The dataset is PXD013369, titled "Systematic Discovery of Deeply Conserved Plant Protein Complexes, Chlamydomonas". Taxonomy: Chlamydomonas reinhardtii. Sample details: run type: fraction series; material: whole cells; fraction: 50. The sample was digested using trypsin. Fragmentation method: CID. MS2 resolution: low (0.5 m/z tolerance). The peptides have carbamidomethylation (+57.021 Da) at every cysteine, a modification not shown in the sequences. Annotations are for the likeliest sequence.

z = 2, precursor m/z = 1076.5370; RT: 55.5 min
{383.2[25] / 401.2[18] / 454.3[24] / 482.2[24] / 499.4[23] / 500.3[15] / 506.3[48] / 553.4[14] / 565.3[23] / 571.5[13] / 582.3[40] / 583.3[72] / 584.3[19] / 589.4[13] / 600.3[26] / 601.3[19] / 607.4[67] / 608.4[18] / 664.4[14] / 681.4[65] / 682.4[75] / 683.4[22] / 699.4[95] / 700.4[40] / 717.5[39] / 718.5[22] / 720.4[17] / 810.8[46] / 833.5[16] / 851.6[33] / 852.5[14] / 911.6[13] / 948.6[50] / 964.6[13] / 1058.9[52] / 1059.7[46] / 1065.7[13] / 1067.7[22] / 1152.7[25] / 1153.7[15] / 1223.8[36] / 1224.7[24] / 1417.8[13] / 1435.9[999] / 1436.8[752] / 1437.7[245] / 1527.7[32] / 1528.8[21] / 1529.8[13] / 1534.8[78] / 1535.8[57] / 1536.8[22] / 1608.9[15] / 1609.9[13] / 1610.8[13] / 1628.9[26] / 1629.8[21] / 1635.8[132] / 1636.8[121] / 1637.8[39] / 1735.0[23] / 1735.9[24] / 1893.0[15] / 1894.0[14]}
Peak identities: b4-NH3 = 401.2, b5-H2O = 499.4, y4 = 506.3, b6-H2O = 600.3, y5 = 607.4, y5 13C = 608.4, b7-H2O = 699.4, b7 = 717.5, y6 = 720.4, y7 = 851.6, y7 13C = 852.5, y8 = 964.6, y9 = 1065.7, p-H2O²⁺ = 1067.7, y10 = 1152.7, y10 13C = 1153.7, y11 = 1223.8, y11 13C = 1224.7, y13-H2O = 1417.8, y13 = 1435.9, y13 13C = 1436.8, b15-H2O = 1527.7, y14 = 1534.8, y14 13C = 1535.8, b16-H2O = 1628.9, y15 = 1635.8, y15 13C = 1636.8, y16 = 1735.0, y16 13C = 1735.9
Best hit: QMGTVTVPDASTLMITPFDK (prob. 0.99)
Precursor error: +0.1 ppm | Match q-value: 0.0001 | Neutral mass: 2151.059 Da